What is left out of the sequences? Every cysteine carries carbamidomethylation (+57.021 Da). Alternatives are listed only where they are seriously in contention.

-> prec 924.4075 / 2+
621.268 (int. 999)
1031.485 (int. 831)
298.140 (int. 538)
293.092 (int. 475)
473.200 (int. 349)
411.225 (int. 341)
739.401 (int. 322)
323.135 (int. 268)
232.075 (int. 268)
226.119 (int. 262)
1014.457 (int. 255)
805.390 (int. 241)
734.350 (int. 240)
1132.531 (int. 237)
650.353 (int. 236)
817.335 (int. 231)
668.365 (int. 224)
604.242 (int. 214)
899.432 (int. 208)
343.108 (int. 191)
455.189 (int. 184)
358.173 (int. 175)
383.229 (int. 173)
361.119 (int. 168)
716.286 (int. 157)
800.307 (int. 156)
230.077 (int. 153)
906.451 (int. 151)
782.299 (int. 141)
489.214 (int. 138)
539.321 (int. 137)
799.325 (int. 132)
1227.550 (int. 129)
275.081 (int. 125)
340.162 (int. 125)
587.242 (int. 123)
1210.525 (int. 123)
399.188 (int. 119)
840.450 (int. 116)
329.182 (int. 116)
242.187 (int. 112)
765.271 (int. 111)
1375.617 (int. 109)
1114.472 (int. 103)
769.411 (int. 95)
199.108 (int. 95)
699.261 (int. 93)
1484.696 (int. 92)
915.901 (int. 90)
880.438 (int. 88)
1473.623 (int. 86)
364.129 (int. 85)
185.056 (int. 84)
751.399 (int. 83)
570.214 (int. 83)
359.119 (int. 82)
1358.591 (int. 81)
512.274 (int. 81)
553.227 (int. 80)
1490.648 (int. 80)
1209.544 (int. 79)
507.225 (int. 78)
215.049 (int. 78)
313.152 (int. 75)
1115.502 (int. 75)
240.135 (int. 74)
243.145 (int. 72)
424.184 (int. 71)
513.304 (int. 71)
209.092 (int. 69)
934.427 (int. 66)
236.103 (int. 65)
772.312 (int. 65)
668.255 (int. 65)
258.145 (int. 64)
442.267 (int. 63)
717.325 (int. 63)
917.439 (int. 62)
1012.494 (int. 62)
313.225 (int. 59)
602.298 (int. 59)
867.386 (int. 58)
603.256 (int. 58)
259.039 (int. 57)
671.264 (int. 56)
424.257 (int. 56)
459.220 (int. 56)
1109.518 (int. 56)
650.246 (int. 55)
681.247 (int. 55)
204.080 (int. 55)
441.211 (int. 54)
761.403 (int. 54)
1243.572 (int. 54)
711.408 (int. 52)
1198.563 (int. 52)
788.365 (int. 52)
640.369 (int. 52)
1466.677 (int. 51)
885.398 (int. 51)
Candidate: DNKDNETPEAIKEACN
P(correct): 0.99
Modifications: only the fixed ones; Monoisotopic mass: 1846.8003 Da; Share of listed intensity explained: 71%; Measured neutral mass: 1846.800 Da; Residues whose order the peaks leave open: D1-N2, K12-E13, C15-N16
What each peak is:
* 293.092 = y2+ +CN
* 364.129 = y3+ +A
* 621.268 = y5+ +KE
* 734.350 = y6+ +I
* 805.390 = y7+ +A
* 934.427 = y8+ +E
* 1031.485 = y9+ +P
* 1132.531 = y10+ +T
* 1375.617 = y12+ +NE
* 1490.648 = y13+ +D
* 230.077 = b2+ +DN
* 358.173 = b3+ +K
* 473.200 = b4+ +D
* 587.242 = b5+ +N
* 716.286 = b6+ +E
* 817.335 = b7+ +T
* 1114.472 = b10+ +PEA
* 1227.550 = b11+ +I
* 1484.696 = b13+ +KE
* 275.081 = y2-H2O+
* 603.256 = y5-H2O+
* 604.242 = y5-NH3+
* 717.325 = y6-NH3+
* 788.365 = y7-NH3+
* 1014.457 = y9-NH3+
* 1115.502 = y10-NH3+
* 1243.572 = y11-H2O+
* 1358.591 = y12-NH3+
* 1473.623 = y13-NH3+
* 340.162 = b3-H2O+
* 455.189 = b4-H2O+
* 570.214 = b5-NH3+
* 699.261 = b6-NH3+
* 799.325 = b7-H2O+
* 800.307 = b7-NH3+
* 1209.544 = b11-H2O+
* 1210.525 = b11-NH3+
* 1466.677 = b13-H2O+
* 915.901 = parent-NH3++
* 199.108 = internal TP
* 204.080 = internal AC-CO
* 232.075 = internal AC
* 240.135 = internal KE-H2O
* 242.187 = internal IK
* 243.145 = internal NK
* 258.145 = internal KE
* 298.140 = internal PEA
* 313.225 = internal AIK
* 329.182 = internal KEA
* 343.108 = internal EAC-H2O
* 359.119 = internal DNE
* 361.119 = internal EAC
* 399.188 = internal TPEA
* 411.225 = internal PEAI
* 442.267 = internal EAIK
* 489.214 = internal KEAC
* 539.321 = internal PEAIK
* 668.365 = internal PEAIKE

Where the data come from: Organism(s): Caenorhabditis elegans. The sample: strain: syp-4::ha(ie29); gfp::cosa-1(meIs8); genotype: HA-tagged SYP-4, GFP-tagged COSA-1; material: meiotic nuclei from germline; time: young adult (48 hours after L1); medium: peptone-enriched nematode growth medium with E. coli OP50; treatment: bait: anti-HA antibody (SYP-4::HA); extract: anti-HA immunoprecipitation, in-gel digestion. Cleavage enzyme: chymotrypsin.